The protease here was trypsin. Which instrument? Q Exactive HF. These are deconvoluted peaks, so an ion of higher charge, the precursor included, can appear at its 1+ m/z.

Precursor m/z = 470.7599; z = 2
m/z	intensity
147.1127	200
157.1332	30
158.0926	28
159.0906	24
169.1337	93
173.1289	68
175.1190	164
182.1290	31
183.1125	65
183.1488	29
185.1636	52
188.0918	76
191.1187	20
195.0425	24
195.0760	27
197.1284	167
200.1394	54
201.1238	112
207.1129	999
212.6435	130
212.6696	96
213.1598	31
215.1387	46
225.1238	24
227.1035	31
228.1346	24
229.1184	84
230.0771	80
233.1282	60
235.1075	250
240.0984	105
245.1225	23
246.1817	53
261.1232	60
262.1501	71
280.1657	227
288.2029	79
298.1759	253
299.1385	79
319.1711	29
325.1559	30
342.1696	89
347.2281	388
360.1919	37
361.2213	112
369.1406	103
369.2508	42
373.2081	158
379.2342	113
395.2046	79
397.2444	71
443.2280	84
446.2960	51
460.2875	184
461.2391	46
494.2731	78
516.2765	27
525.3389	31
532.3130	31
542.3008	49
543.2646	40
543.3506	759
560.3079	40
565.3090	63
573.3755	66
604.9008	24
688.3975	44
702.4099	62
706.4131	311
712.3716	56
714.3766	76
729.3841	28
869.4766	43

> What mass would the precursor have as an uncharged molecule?
939.505 Da, i.e. (m/z − 1.00728) × 2.

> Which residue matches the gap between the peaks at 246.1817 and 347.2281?
The step is 101.0464; threonine (T) has residue mass 101.0477 and matches it.

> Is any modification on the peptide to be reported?
No reportable modification.

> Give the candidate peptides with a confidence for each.
AYYPVTVK (99%)

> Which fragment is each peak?
  147.11 y1
  169.13 int(PV-CO)
  173.13 int(VT-CO)
  183.11 int(VT-H2O)
  197.13 int(PV)
  201.12 int(VT)
  207.11 a2
  215.14 y4-NH3^2
  233.13 int(YP-CO)
  235.11 b2
  246.18 y2
  261.12 int(YP)
  280.17 int(PVT-H2O)
  298.18 int(PVT)
  347.23 y3
  360.19 int(YPV)
  397.24 int(PVTV)
  446.30 y4
  461.24 int(YPVT)
  525.34 y5-H2O
  543.35 y5
  688.40 y6-H2O
  706.41 y6
  869.48 y7

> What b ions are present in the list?
b2.

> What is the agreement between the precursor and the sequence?
Referenced to the computed m/z of 470.7606, the error is -1.4 ppm.

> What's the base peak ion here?
Peak at m/z 207.1129, assigned a2: the first 2 residues (AY), charge 1+, minus CO.